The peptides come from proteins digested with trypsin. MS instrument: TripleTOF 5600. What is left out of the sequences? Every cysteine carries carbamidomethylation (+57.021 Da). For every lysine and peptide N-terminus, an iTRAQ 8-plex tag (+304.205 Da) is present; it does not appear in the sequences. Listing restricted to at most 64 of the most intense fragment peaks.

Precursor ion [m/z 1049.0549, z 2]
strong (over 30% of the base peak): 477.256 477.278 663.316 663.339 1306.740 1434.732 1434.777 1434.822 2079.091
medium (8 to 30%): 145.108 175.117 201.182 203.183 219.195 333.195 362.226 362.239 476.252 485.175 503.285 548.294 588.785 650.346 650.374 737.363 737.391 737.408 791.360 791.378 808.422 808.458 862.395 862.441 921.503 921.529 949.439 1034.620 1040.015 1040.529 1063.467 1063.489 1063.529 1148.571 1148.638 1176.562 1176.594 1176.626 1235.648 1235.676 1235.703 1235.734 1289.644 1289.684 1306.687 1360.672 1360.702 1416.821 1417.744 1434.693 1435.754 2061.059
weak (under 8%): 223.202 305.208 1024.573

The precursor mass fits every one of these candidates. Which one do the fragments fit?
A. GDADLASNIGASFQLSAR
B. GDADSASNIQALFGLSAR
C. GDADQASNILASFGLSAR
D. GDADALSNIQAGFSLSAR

Answer: C

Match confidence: 99%
Identified fragments: b2+ (477.256); b4+ (663.316); y14+ (1434.777); y12+ (1235.676); b10+ (1289.644); b5+ (791.378); p-NH3++ (1040.529); y11+ (1148.638); y8+ (808.422); b8+ (1063.489); y13+ (1306.687); y13-NH3+ (1289.684); b1+ (362.239); y9+ (921.503); b3+ (548.294); y5+ (503.285); y10+ (1034.620); y7+ (737.391); b11+ (1360.702); y1+ (175.117); b9+ (1176.594); b7+ (949.439); a9+ (1148.571); p-H2O++ (1040.015); y6+ (650.374); y14-NH3+ (1417.744); intact tag (305.208)